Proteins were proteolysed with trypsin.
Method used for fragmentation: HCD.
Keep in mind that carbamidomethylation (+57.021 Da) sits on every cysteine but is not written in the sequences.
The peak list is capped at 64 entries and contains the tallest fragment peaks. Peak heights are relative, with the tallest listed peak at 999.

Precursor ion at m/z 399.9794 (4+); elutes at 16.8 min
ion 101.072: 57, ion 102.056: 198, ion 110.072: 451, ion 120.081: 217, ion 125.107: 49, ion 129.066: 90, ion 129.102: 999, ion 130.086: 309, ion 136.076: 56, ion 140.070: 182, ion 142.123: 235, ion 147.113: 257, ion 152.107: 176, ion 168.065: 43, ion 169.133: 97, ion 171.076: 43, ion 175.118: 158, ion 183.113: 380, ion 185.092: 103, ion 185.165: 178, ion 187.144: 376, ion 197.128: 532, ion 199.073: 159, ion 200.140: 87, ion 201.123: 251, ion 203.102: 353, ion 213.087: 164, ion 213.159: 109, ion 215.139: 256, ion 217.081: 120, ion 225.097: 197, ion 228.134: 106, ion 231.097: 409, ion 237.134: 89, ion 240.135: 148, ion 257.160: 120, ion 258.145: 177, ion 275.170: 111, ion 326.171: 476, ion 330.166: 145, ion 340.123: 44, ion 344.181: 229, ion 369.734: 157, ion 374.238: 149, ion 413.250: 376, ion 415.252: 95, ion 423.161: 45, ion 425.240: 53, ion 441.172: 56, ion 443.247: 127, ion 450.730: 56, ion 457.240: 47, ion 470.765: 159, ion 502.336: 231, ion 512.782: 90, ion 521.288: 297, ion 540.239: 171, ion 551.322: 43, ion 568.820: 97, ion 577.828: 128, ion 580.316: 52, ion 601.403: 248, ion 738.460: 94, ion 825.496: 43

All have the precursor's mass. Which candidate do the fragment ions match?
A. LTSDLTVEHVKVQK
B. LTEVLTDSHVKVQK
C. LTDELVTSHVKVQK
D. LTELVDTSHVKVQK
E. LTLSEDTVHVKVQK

B fits best. Ion matches (b and y): 8 for A, 15 for B, 11 for C, 12 for D and 9 for E.

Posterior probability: 99%
What each peak is:
101.072	Q immonium
102.056	E immonium
110.072	H immonium
129.102	y(1)-H2O
130.086	y(1)-NH3
147.113	y(1)
185.165	int(VL-CO)
187.144	a(2)
197.128	b(2)-H2O
199.073	int(TD-H2O)
200.140	int(VQ-CO)
203.102	int(TE-CO)
213.087	int(TE-H2O)
213.159	int(VL)
215.139	b(2)
217.081	int(TD)
225.097	int(SH)
228.134	int(VQ)
231.097	int(TE)
237.134	int(HV)
257.160	y(2)-H2O
258.145	y(2)-NH3
275.170	y(2)
326.171	b(3)-H2O
330.166	int(TEV)
340.123	int(DSH)
344.181	b(3)
369.734	y(6)++
374.238	y(3)
413.250	y(7)++
415.252	a(4)
425.240	b(4)-H2O
441.172	int(TDSH)
443.247	b(4)
470.765	y(8)++
502.336	y(4)
512.782	y(9)-NH3++
521.288	y(9)++
568.820	y(10)-H2O++
577.828	y(10)++
601.403	y(5)
738.460	y(6)
825.496	y(7)